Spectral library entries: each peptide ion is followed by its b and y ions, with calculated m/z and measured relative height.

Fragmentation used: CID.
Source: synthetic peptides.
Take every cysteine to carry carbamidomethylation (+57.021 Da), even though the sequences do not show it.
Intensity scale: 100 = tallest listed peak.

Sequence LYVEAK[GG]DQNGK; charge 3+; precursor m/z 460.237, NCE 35
277.155 [13] "b2"
318.177 [1] "y3"
376.223 [2] "b3"
402.204 [3] "y6(2+)"
437.723 [8] "y7(2+)"
446.236 [2] "y4"
502.244 [6] "y8(2+)"
505.266 [1] "b4"
551.778 [100] "y9(2+)"
561.263 [5] "y5"
576.303 [1] "b5"
588.288 [1] "b9(2+)"
633.310 [15] "y10(2+)"
874.438 [1] "y7"

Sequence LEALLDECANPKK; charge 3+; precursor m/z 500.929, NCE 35
243.134 [19] "b2"
243.655 [3] "y4(2+)"
279.174 [2] "y5(2+)"
314.171 [7] "b3"
359.189 [5] "y6(2+)"
423.711 [6] "y7(2+)"
427.255 [13] "b4"
481.224 [17] "y8(2+)"
486.303 [44] "y4"
537.766 [12] "y9(2+)"
540.339 [9] "b5"
557.341 [13] "y5"
594.308 [13] "y10(2+)"
629.827 [100] "y11(2+)"
655.366 [5] "b6"
694.348 [15] "y12(2+)"
717.371 [6] "y6"
784.409 [3] "b7"
846.414 [1] "y7"
944.439 [3] "b8"
961.441 [1] "y8"
1015.477 [1] "b9"

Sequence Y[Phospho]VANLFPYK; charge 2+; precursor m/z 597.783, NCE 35
310.176 [2] "y2"
343.105 [29] "b2"
407.229 [100] "y3"
414.142 [12] "b3"
528.185 [11] "b4"
554.297 [96] "y4"
641.269 [76] "b5"
667.381 [17] "y5"
781.424 [25] "y6"
788.338 [71] "b6"
852.461 [79] "y7"
885.391 [2] "b7"
1048.454 [6] "b8"

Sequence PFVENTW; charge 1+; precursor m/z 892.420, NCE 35
306.145 [7] "y2"
344.197 [29] "b3"
473.239 [90] "b4"
549.230 [15] "y4"
587.282 [66] "b5"
648.299 [22] "y5"
688.330 [100] "b6"
795.367 [2] "y6"

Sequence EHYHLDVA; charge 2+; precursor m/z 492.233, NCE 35
189.123 [9] "y2"
267.109 [3] "b2"
304.150 [2] "y3"
398.175 [22] "b6(2+)"
417.234 [4] "y4"
427.711 [3] "y7(2+)"
430.172 [3] "b3"
447.709 [100] "b7(2+)"
554.293 [2] "y5"
567.231 [3] "b4"
680.315 [6] "b5"
717.357 [9] "y6"
795.342 [13] "b6"
894.410 [2] "b7"

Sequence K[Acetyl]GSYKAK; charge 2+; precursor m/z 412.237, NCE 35
147.113 [17] "y1"
218.150 [31] "y2"
228.134 [34] "b2"
239.618 [6] "b4(2+)"
255.158 [10] "y4(2+)"
298.674 [5] "y5(2+)"
303.666 [10] "b5(2+)"
315.166 [30] "b3"
327.184 [8] "y6(2+)"
339.184 [5] "b6(2+)"
346.245 [25] "y3"
478.230 [53] "b4"
509.308 [46] "y4"
596.340 [40] "y5"
606.325 [18] "b5"
653.362 [100] "y6"
677.362 [91] "b6"

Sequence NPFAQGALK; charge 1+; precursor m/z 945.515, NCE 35
331.234 [2] "y3"
359.171 [8] "b3"
388.255 [19] "y4"
430.208 [13] "b4"
516.314 [19] "y5"
558.267 [19] "b5"
587.351 [92] "y6"
615.289 [16] "b6"
686.326 [80] "b7"
734.420 [65] "y7"
799.410 [100] "b8"
831.472 [78] "y8"

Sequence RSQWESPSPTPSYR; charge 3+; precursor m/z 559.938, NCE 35
261.637 [6] "y4(2+)"
279.643 [3] "b4(2+)"
344.164 [6] "b5(2+)"
360.687 [40] "y6(2+)"
372.199 [6] "b3"
387.680 [19] "b6(2+)"
425.214 [3] "y3"
436.206 [4] "b7(2+)"
452.730 [100] "y8(2+)"
479.723 [36] "b8(2+)"
496.246 [31] "y9(2+)"
522.267 [30] "y4"
528.249 [3] "b9(2+)"
578.773 [18] "b10(2+)"
623.315 [6] "y5"
653.807 [3] "y11(2+)"
687.321 [33] "b5"
720.367 [43] "y6"
774.353 [90] "b6"
807.400 [7] "y7"
871.406 [1] "b7"
904.452 [10] "y8"
958.438 [27] "b8"
991.484 [3] "y9"

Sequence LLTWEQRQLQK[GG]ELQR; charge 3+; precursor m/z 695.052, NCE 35
227.175 [5] "b2"
303.178 [3] "y2"
328.223 [6] "b3"
394.225 [3] "y5(2+)"
416.262 [6] "y3"
458.254 [2] "y6(2+)"
514.302 [6] "b4"
528.285 [4] "b8(2+)"
545.304 [13] "y4"
578.825 [1] "y8(2+)"
584.827 [7] "b9(2+)"
643.345 [5] "b5"
648.857 [4] "b10(2+)"
656.876 [10] "y9(2+)"
720.905 [20] "y10(2+)"
769.926 [6] "b11(2+)"
771.404 [2] "b6"
785.426 [50] "y11(2+)"
787.442 [13] "y5"
834.447 [5] "b12(2+)"
878.466 [56] "y12(2+)"
890.989 [2] "b13(2+)"
915.501 [9] "y6"
927.505 [3] "b7"
928.990 [100] "y13(2+)"
955.018 [3] "b14(2+)"
985.532 [9] "y14(2+)"
1028.585 [2] "y7"
1055.563 [4] "b8"
1168.647 [3] "b9"
1296.706 [2] "b10"

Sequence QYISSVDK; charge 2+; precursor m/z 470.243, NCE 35
262.140 [12] "y2"
324.682 [12] "y6(2+)"
361.208 [12] "y3"
448.240 [24] "y4"
535.272 [100] "y5"
648.356 [24] "y6"

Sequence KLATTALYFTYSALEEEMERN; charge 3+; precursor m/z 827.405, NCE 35
289.162 [6] "y2"
418.204 [9] "y3"
468.690 [3] "y7(2+)"
515.319 [3] "b5"
549.245 [11] "y4"
555.813 [6] "b10(2+)"
560.751 [6] "y9(2+)"
586.356 [6] "b6"
637.345 [9] "b11(2+)"
678.288 [17] "y5"
680.861 [14] "b12(2+)"
685.798 [9] "y11(2+)"
699.440 [26] "b7"
716.380 [34] "b13(2+)"
772.922 [29] "b14(2+)"
807.330 [26] "y6"
809.856 [63] "y13(2+)"
837.443 [37] "b15(2+)"
862.503 [9] "b8"
891.388 [6] "y14(2+)"
901.964 [26] "b16(2+)"
936.373 [17] "y7"
966.485 [60] "b17(2+)"
983.449 [6] "y16(2+)"
1009.572 [9] "b9"
1032.006 [20] "b18(2+)"
1033.972 [14] "y17(2+)"
1049.457 [11] "y8"
1084.496 [6] "y18(2+)"
1096.527 [74] "b19(2+)"
1110.619 [17] "b10"
1120.015 [46] "y19(2+)"
1120.494 [34] "y9"
1174.578 [100] "b20(2+)"
1176.557 [23] "y20(2+)"
1207.526 [3] "y10"
1273.683 [3] "b11"
1431.752 [3] "b13"